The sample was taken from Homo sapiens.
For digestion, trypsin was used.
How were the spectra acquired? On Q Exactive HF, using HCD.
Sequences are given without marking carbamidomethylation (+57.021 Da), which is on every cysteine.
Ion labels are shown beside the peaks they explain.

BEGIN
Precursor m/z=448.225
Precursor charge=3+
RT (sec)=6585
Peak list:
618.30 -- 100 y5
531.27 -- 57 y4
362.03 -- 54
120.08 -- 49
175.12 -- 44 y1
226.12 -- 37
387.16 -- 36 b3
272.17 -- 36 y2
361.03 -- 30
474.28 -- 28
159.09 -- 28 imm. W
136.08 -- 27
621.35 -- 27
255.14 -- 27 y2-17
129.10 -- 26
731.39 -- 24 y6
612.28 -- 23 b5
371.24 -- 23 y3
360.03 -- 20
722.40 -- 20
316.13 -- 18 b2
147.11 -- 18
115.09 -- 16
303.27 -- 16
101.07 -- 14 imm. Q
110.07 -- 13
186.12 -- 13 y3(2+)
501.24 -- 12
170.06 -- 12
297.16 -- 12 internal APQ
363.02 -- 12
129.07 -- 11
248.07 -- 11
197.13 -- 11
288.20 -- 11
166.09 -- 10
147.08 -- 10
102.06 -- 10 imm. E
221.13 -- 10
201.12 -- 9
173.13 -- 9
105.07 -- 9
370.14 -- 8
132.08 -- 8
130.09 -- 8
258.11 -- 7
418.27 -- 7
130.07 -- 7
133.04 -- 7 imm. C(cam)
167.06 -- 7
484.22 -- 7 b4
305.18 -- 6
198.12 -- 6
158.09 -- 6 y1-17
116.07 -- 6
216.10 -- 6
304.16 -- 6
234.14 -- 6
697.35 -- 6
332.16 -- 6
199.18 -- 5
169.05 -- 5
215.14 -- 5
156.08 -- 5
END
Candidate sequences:
  WEAPQISCVPR 99%
Molecular formula: C59H91N17O17S | Calculated mass: 1341.6500 Da | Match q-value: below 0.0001 | Species: Homo sapiens | Stretches of unproven order: W1-E2